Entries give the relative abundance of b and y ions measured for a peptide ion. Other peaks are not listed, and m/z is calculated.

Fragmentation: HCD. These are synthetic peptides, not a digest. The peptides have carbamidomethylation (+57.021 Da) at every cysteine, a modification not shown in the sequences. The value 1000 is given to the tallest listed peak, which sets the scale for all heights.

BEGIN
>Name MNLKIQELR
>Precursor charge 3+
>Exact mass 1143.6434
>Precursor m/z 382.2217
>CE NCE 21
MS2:
[175.119, 20] y_1
[246.091, 60] b_2
[288.203, 70] y_2
[393.745, 150] y_6++
[417.246, 50] y_3
[450.287, 340] y_7++
[507.309, 1000] y_8++
[545.304, 90] y_4
[658.388, 150] y_5
[786.483, 50] y_6
END

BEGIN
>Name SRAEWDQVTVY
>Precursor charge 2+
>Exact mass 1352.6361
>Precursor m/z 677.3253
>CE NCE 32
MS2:
[182.081, 330] y_1
[244.140, 60] b_2
[281.150, 220] y_2
[373.167, 220] b_6++
[382.197, 20] y_3
[437.196, 190] b_7++
[444.220, 250] b_4
[486.730, 50] b_8++
[537.254, 220] b_9++
[630.299, 270] b_5
[745.326, 800] b_6
[873.385, 1000] b_7
[972.453, 340] b_8
[1073.501, 370] b_9
[1172.569, 100] b_10
END

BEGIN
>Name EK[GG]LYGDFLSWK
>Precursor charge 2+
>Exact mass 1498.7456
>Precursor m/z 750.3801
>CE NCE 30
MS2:
[147.113, 140] y_1
[333.192, 220] y_2
[372.188, 280] b_2
[420.224, 430] y_3
[485.272, 230] b_3
[508.248, 10] y_8++
[533.308, 130] y_4
[648.335, 40] b_4
[680.377, 220] y_5
[685.859, 90] y_10++
[795.404, 110] y_6
[820.384, 10] b_6
[852.425, 780] y_7
[967.452, 20] b_7
[1015.488, 1000] y_8
[1080.536, 20] b_8
[1128.572, 880] y_9
[1167.568, 20] b_9
END

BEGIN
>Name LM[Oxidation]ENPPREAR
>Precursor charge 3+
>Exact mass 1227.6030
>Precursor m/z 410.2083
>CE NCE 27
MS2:
[175.119, 40] y_1
[246.156, 140] y_2
[261.127, 40] b_2
[314.680, 20] y_5++
[363.206, 240] y_6++
[375.199, 10] y_3
[420.228, 210] y_7++
[484.749, 1000] y_8++
[558.267, 920] y_9++
END

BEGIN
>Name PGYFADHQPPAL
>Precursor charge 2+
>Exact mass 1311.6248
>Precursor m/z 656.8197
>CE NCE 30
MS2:
[132.102, 130] y_1
[155.081, 270] b_2
[203.139, 140] y_2
[300.192, 290] y_3
[318.145, 190] b_3
[397.245, 1000] y_4
[458.701, 270] b_8++
[465.213, 20] b_4
[498.251, 40] y_9++
[507.227, 160] b_9++
[536.250, 40] b_5
[555.754, 30] b_10++
[591.272, 110] b_11++
[651.277, 80] b_6
[662.362, 40] y_6
[777.389, 40] y_7
[788.336, 130] b_7
[848.426, 50] y_8
[916.395, 360] b_8
[995.495, 90] y_9
[1013.448, 40] b_9
[1158.558, 30] y_10
[1181.537, 20] b_11
[1215.579, 50] y_11
END

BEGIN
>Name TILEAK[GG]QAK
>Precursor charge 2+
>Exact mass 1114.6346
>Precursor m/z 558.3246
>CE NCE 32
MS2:
[147.113, 40] y_1
[215.139, 490] b_2
[218.150, 30] y_2
[328.223, 40] b_3
[346.208, 70] y_3
[451.259, 130] y_7++
[457.266, 20] b_4
[588.346, 120] y_4
[659.383, 350] y_5
[788.426, 450] y_6
[901.510, 1000] y_7
[1014.594, 10] y_8
END